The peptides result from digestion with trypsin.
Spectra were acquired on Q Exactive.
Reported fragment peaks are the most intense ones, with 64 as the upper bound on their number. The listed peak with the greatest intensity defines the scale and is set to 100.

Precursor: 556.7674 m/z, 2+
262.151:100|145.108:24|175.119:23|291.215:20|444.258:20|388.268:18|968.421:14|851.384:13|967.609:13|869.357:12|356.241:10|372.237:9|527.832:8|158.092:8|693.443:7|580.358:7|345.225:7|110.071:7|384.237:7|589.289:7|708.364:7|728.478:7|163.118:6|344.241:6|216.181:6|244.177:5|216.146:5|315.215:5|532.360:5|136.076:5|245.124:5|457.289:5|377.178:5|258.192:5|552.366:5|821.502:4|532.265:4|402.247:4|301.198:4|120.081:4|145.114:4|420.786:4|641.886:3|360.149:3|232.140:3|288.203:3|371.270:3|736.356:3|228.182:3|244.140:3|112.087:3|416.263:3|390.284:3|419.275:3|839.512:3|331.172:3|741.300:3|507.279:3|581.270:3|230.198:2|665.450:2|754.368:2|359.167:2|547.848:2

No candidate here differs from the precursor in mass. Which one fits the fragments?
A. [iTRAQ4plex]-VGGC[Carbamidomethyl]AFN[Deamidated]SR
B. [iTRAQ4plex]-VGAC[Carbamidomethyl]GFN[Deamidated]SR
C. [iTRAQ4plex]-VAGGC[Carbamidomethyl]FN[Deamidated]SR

Option B: [iTRAQ4plex]-VGAC[Carbamidomethyl]GFN[Deamidated]SR. Ion types: b and y; matched: 9 for A, 13 for B and 11 for C.

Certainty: 99%
Annotation: [(175.119, "y1"), (262.151, "y2"), (377.178, "y3"), (581.270, "y5"), (741.300, "y6"), (869.357, "y8"), (244.177, "b1"), (301.198, "b2"), (372.237, "b3"), (532.265, "b4"), (589.289, "b5"), (736.356, "b6"), (851.384, "b7"), (158.092, "y1-NH3"), (244.140, "y2-H2O"), (245.124, "y2-NH3"), (359.167, "y3-H2O"), (360.149, "y3-NH3"), (216.181, "a1"), (344.241, "a3"), (708.364, "a6"), (112.087, "Imm-R-NH3"), (120.081, "Imm-F"), (145.108, "cleaved tag")]